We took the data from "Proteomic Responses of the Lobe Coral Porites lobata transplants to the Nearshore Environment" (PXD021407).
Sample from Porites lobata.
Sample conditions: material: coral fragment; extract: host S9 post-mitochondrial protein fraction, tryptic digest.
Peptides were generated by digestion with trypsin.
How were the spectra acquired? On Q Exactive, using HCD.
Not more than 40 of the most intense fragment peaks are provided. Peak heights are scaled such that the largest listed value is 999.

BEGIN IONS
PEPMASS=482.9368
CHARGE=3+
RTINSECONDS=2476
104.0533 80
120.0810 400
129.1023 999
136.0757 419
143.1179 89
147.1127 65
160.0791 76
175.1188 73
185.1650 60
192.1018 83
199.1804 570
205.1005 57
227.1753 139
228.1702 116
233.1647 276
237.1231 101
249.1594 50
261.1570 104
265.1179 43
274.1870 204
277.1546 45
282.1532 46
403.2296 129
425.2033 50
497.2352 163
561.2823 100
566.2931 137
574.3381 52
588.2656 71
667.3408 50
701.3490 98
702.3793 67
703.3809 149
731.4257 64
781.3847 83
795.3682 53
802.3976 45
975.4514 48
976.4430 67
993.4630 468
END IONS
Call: LIVKPDNTYEVR [confident]
Molecular formula: C65H107N17O20
Mass error: +0.5 ppm
Bonds covered: 9 of 11
Protein: Calreticulin (PLOB_00030976, A0ABN8MUR4)
Location: 176-187
Taxon: Porites lobata
Neutral mass: 1445.789 Da
Termini: one end was not made by the enzyme
Fragment annotation: y1 175.12, y2 274.19, y3 403.23, y4 566.29, y5 667.34, y6 781.38, y8 993.46, y8^2 497.24, y9^2 561.28, b2 227.18, y8-18 975.45, y8-17 976.44, a2 199.18, internal-VK 228.17, internal-TY-28 237.12, internal-TY 265.12, imm. Y 136.08